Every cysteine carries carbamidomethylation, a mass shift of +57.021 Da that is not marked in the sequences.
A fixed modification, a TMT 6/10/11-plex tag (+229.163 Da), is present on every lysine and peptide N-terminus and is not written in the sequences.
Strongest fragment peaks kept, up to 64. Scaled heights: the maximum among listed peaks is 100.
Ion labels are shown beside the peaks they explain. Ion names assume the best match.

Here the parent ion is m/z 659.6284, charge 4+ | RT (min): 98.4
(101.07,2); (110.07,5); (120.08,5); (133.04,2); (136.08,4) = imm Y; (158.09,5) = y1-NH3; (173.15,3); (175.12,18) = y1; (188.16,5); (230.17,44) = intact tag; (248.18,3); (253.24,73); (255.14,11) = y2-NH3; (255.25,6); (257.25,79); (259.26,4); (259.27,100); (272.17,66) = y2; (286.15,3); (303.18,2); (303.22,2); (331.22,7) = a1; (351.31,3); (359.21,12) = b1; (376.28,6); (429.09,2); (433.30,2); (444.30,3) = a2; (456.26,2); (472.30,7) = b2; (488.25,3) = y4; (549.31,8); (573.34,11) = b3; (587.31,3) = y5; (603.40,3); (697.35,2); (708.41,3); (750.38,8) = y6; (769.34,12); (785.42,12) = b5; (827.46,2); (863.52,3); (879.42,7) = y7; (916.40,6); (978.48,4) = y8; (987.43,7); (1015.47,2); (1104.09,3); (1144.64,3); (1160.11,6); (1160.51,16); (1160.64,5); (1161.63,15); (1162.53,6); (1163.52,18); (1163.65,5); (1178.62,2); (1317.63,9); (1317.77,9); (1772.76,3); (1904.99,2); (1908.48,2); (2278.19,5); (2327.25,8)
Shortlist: {"ELTPDKTGKVEYVSEPR": "secure, 99%"}
Modifications: only the fixed ones; Theoretical neutral mass: 2634.4837 Da; Cleavages seen: 11 of 16; Protein: LIM zinc-binding domain-containing protein (MGAL_10B005440, A0A8B6GV25); Protein positions: 252-268; Species: Mytilus galloprovincialis; Measured neutral mass: 2634.484 Da; Order not fixed by the main ion series: P4-D5, K6-K9, S14-E15

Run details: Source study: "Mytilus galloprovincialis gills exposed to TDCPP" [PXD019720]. Species sampled: Mytilus galloprovincialis. The peptides come from proteins digested with trypsin. The instrument used was LTQ Orbitrap Elite.